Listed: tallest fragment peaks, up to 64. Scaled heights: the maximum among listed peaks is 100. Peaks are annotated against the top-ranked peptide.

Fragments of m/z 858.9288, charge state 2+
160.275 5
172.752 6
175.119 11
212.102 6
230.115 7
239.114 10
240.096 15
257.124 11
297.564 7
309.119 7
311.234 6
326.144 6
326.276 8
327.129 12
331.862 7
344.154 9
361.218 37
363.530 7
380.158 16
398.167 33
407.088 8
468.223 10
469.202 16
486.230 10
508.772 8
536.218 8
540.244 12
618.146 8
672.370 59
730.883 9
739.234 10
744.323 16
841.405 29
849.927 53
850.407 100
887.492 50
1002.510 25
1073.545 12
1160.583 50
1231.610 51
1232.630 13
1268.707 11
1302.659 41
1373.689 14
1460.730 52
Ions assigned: {"175.119": "y1 +R", "361.218": "y3 +VS", "672.370": "y6 +PVD", "887.492": "y8 +SK", "1002.510": "y9 +D", "1073.545": "y10 +A", "1160.583": "y11 +S", "1231.610": "y12 +A", "1302.659": "y13 +A", "1373.689": "y14 +A", "1460.730": "y15 +S", "257.124": "b2 +QQ", "344.154": "b3 +S", "486.230": "b5 +AA", "239.114": "b2-H2O", "240.096": "b2-NH3", "326.144": "b3-H2O", "327.129": "b3-NH3", "398.167": "b4-NH3", "468.223": "b5-H2O", "469.202": "b5-NH3", "540.244": "b6-NH3", "849.927": "precursor-H2O²⁺", "850.407": "precursor-NH3²⁺"}
Top candidate: QQSAAASADSKPVDVSR - firm, 99%
Modifications: none
Monoisotopic mass: 1715.8438 Da
Precursor mass error: -0.5 ppm
Backbone bonds with an ion: 11 of 16
Organism: Rattus norvegicus
Measured neutral mass: 1715.843 Da
Residues the ladder does not order: S10-K11, P12-D14, V15-S16

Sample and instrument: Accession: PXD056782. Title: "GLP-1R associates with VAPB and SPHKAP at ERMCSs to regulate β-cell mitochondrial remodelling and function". Species: Rattus norvegicus. Cleavage enzyme: trypsin. Fragment spectra were generated by HCD and measured on Q Exactive.